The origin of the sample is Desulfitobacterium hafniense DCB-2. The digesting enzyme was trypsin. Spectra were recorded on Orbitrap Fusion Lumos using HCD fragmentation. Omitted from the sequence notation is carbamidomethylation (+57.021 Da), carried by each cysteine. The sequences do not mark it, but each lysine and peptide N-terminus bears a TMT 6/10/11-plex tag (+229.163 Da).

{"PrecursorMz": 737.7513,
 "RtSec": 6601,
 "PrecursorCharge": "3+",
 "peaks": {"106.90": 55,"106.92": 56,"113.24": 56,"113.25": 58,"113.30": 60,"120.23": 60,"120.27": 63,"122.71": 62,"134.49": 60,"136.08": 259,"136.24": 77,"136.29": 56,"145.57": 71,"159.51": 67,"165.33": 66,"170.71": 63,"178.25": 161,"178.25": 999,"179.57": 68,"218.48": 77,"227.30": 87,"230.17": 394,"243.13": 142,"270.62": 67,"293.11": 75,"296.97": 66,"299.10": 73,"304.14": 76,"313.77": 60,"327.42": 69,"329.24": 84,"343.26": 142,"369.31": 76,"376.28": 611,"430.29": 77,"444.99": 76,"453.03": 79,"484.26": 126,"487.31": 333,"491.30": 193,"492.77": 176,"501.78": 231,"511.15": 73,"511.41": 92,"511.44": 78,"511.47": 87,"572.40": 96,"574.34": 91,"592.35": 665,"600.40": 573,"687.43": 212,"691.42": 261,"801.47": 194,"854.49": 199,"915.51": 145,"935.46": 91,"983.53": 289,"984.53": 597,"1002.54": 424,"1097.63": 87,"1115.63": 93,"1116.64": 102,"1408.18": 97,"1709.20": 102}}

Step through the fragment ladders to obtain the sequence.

Precursor (3+) at m/z 737.7513: neutral mass 2210.232 Da.

Here is the y series, read from the C-terminus and starting from water plus a proton (19.018):
y1 376.28: +357.26 = K(+229.16)
y2 491.30: +115.02 = D
y3 592.35: +101.05 = T
y4 691.42: +99.07 = V
y5 854.49: +163.07 = Y
y6 983.53: +129.04 = E
Whole peptide (MH+) minus the last y ion: 1227.71 = a gap, left open

Starting from a proton (1.007), the b series reads from the N-terminus:
b2 430.29: +429.28 = maybe L/I + S, or T + V, after taking off the terminal +229.16; order not shown
b3 487.31: +57.02 = G
b4 600.40: +113.09 = L/I
b5 687.43: +87.03 = S
b6 801.47: +114.04 = N
b7 915.51: +114.04 = N
b8 1002.54: +87.03 = S
b9 1115.63: +113.09 = L/I

Given the precursor mass, the b ion at 1115.63 and the y ion at 983.53 break bonds that are 113.09 apart: L/I

Putting the steps together: {429.28}GLSNNSLLEYVTDK. This is not a full sequence. I and L are not distinguished.

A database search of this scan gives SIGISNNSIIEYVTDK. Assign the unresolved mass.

Gap 429.28 -> [+229.1629]-SI (429.279)
The whole peptide comes to 2210.220 Da, against 2210.232 measured.

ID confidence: 98%
Ions assigned: 376.28 -> y1, 491.30 -> y2, 592.35 -> y3, 691.42 -> y4, 854.49 -> y5, 983.53 -> y6, 430.29 -> b2, 487.31 -> b3, 600.40 -> b4, 687.43 -> b5, 801.47 -> b6, 915.51 -> b7, 1002.54 -> b8, 1115.63 -> b9, 574.34 -> y3-H2O, 984.53 -> b8-H2O, 1097.63 -> b9-H2O, 572.40 -> a4, 243.13 -> IE internal, 293.11 -> EY internal, 136.08 -> imm(Y), 230.17 -> whole tag, 1116.64 -> b9 isotope